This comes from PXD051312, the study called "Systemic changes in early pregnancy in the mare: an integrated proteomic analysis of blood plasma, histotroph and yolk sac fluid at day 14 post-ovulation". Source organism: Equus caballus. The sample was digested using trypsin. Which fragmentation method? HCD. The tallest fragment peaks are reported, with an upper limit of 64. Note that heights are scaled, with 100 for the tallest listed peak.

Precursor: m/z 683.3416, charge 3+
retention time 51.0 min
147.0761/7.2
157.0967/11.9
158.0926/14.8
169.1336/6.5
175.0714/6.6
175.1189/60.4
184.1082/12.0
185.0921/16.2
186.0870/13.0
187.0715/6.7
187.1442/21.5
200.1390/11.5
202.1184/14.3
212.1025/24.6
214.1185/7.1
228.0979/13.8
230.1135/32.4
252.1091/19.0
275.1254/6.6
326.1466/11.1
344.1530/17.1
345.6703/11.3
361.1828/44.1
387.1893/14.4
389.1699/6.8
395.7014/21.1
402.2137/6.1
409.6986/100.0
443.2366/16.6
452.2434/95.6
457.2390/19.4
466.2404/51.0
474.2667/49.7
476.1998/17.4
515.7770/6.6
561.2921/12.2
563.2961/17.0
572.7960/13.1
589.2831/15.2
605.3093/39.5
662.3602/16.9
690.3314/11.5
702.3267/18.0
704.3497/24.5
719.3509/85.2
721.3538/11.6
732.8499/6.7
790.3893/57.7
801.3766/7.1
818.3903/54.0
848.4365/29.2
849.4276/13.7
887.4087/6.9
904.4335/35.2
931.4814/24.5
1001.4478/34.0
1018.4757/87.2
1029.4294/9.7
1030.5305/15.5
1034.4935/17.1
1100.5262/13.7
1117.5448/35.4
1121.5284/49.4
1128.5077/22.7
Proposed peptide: GATLSHHNIVNNANMIGER
Conf.: high, 99%
PTMs: none
Formula: C84H138N30O28S
Calculated monoisotopic mass: 2047.0018 Da
Matched intensity: 69%
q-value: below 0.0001
From protein: Medium-chain acyl-CoA ligase ACSF2, mitochondrial (ACSF2, A0A3Q2KMW6)
Residues: 296-314
Species: Equus caballus
Order not shown by the fragments: G1-T3, L4-H7, G17-E18
Peaks accounted for: b_8++ at 409.6986, y_9 at 1018.4757, y_6 at 719.3509, y_1 at 175.1189, y_7 at 790.3893, b_8 at 818.3903, b_9++ at 466.2404, y_4 at 474.2667, y_3 at 361.1828, y_5 at 605.3093, y_10 at 1117.5448, y_8 at 904.4335, y_9-NH3 at 1001.4478, b_3 at 230.1135, b_3-H2O at 212.1025, b_7 at 704.3497, b_9 at 931.4814, y_7++ at 395.7014, y_4-NH3 at 457.2390, HN internal at 252.1091, y_6-NH3 at 702.3267, SHHN internal at 476.1998, y_3-NH3 at 344.1530, y_1-NH3 at 158.0926, y_7-NH3++ at 387.1893, a_3 at 202.1184, y_10-NH3 at 1100.5262, b_11++ at 572.7960, NA internal at 186.0870, VN internal at 214.1185, y_8-NH3 at 887.4087, HHN internal at 389.1699, GE internal at 187.0715, y_13-NH3++ at 732.8499, b_10++ at 515.7770, HH internal at 275.1254